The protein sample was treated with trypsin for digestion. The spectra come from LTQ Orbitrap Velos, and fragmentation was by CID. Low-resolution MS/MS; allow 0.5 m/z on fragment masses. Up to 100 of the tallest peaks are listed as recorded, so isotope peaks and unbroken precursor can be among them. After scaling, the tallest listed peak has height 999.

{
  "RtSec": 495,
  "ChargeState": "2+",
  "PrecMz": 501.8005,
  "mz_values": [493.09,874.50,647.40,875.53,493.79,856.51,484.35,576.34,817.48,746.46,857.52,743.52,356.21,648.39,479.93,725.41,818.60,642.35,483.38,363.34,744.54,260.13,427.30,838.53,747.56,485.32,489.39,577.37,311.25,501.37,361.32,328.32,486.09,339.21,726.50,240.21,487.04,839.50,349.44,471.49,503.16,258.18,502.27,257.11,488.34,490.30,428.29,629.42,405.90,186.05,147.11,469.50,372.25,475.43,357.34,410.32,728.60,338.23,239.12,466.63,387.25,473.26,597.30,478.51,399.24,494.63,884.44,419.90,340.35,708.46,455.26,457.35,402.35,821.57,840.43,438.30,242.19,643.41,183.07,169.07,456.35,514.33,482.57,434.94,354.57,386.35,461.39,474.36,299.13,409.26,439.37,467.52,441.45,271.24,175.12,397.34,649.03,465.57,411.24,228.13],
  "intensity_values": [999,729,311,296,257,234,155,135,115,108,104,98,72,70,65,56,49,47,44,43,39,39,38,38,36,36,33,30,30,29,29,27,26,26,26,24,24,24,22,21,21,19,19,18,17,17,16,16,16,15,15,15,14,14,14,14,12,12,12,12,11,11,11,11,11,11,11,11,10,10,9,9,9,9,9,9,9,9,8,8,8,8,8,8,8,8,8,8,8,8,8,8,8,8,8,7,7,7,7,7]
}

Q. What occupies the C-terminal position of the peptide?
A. Lysine (K)

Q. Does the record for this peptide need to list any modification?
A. No, none.

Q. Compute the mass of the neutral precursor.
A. In daltons, 1001.586, from (m/z − 1.00728) × 2.

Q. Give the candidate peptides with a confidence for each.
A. KGAVASQTLK - 99%

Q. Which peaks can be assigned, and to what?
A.
260.13,y2
361.32,y3
489.39,y4
576.34,y5
647.40,y6
746.46,y7
817.48,y8
874.50,y9
356.21,b4
427.30,b5
642.35,b7
743.52,b8
856.51,b9
240.21,b3-NH3
339.21,b4-NH3
725.41,b8-H2O
838.53,b9-H2O
328.32,a4
493.09,precursor-H2O^2+
493.79,precursor-NH3^2+
357.34,b4 iso1
577.37,y5 iso1
643.41,b7 iso1
648.39,y6 iso1
744.54,b8 iso1
747.56,y7 iso1
818.60,y8 iso1
875.53,y9 iso1

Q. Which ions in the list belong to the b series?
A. b4, b5, b7, b8 and b9.

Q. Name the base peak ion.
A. For m/z 493.09, the assignment is precursor-H2O^2+: the whole peptide after loss of water.

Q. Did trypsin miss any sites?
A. 1, located after K1.

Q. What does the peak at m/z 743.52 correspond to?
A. The m/z 743.52 peak is b8, meaning the first 8 residues (KGAVASQT), charge 1+.